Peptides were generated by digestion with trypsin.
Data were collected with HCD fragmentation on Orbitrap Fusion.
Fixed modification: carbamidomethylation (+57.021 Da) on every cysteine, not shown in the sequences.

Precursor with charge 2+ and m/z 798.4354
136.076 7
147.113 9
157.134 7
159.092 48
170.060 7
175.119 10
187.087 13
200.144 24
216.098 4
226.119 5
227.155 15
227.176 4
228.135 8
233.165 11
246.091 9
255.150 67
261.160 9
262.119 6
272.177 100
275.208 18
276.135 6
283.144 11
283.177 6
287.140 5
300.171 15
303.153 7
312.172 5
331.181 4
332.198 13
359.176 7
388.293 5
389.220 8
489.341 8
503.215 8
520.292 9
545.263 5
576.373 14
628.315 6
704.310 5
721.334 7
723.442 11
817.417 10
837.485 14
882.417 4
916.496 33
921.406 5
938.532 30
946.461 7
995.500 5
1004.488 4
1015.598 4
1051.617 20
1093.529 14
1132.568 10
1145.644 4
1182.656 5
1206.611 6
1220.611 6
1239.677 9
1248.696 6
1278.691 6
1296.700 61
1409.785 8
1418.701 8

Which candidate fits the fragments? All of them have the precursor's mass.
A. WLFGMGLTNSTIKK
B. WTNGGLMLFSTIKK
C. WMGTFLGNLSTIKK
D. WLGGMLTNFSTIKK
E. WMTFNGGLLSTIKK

Which one? D, WLGGMLTNFSTIKK.

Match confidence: very strong
Annotation:
mz,ion
147.113,y1
159.092,immonium W
216.098,int(TN)
228.135,int(LGG)
246.091,int(GGM)
262.119,int(NF)
272.177,a2
275.208,y2
300.171,b2
359.176,int(LGGM)
388.293,y3
489.341,y4
576.373,y5
723.442,y6
837.485,y7
938.532,y8
1051.617,y9
1182.656,y10
1239.677,y11
1278.691,y12-18
1296.700,y12
1409.785,y13